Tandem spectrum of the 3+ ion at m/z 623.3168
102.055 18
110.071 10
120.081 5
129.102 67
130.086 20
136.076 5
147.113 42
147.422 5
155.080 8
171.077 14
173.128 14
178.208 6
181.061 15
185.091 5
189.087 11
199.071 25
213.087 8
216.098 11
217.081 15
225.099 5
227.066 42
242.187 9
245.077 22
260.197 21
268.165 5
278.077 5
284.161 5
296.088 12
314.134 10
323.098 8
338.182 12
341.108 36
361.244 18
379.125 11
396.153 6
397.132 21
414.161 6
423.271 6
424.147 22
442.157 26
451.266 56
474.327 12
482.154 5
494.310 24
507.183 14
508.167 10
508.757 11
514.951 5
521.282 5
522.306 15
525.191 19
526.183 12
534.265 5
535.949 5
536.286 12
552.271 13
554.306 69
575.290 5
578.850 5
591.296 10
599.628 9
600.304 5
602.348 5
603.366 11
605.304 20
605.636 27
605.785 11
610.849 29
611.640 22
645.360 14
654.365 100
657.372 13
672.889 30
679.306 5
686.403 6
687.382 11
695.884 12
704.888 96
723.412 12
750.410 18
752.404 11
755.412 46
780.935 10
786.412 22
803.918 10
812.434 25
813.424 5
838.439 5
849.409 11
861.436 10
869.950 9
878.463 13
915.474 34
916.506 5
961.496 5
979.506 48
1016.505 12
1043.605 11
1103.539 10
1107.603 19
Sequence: EDNTTSIKTQM(ox)ELTIK, 0.99
Chemical formula: C77H134N20O31S
Mass error: +2.2 ppm
Bonds covered: 15 of 15
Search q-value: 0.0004
Residues whose order the peaks leave open: none
Assignments: 102.06 -> a1, 129.10 -> y1-H2O, 130.09 -> y1-NH3, 147.11 -> y1, 171.08 -> int TS-H2O, 189.09 -> int TS, 216.10 -> int NT, 217.08 -> a2, 227.07 -> b2-H2O, 242.19 -> y2-H2O, 245.08 -> b2, 260.20 -> y2, 341.11 -> b3-H2O, 361.24 -> y3, 442.16 -> b4-H2O, 474.33 -> y4, 522.31 -> y9-CH4SO^2+, 554.31 -> y9^2+, 578.85 -> y10-CH4SO^2+, 603.37 -> y5, 610.85 -> y10^2+, 645.36 -> y11-H2O^2+, 654.37 -> y11^2+, 672.89 -> y12-CH4SO^2+, 686.40 -> y6-CH4SO, 695.88 -> y12-H2O^2+, 704.89 -> y12^2+, 723.41 -> y13-CH4SO^2+, 750.41 -> y6, 755.41 -> y13^2+, 803.92 -> y14-NH3^2+, 812.43 -> y14^2+, 869.95 -> y15^2+, 878.46 -> y7, 961.50 -> y8-H2O, 979.51 -> y8, 1043.61 -> y9-CH4SO, 1107.60 -> y9

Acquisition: Synthetic tryptic peptide pools, 1 h LC gradient, Orbitrap Fusion Lumos, DDA with HCD, ion trap CID, ETD fragmentation methods. The sample: run type: standard; material: synthetic tryptic peptide pool. Fragmented by HCD. No biological sample was used; the peptides were synthesised.